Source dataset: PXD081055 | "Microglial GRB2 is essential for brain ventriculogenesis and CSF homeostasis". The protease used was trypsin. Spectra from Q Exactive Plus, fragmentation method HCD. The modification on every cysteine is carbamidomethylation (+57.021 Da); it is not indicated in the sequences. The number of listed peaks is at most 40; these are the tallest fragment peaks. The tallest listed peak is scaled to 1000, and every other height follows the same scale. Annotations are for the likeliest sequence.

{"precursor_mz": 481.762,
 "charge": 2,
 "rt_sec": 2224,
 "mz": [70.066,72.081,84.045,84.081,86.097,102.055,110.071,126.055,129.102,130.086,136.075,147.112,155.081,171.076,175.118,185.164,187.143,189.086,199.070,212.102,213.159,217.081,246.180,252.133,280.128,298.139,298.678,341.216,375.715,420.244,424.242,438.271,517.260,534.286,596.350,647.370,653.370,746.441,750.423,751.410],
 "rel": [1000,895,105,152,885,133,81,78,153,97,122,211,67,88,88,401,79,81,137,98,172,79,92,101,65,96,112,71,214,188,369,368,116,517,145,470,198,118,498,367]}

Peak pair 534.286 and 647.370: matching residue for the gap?
Delta = 113.084; match: leucine or isoleucine (L/I) (residue mass 113.084).

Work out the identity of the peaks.
147.112  y1
246.180  y2
420.244  y4
534.286  y5
647.370  y6
746.441  y7
217.081  b2
129.102  y1-H2O
130.086  y1-NH3
517.260  y5-NH3
199.070  b2-H2O
298.139  b3-H2O
102.055  a1
189.086  a2
185.164  VL-CO internal
213.159  VL internal
72.081  Imm-V
84.045  Imm-E-H2O
84.081  Imm-K-NH3
86.097  Imm-L/I

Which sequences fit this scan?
{"ESVLNSSVK": "99%"}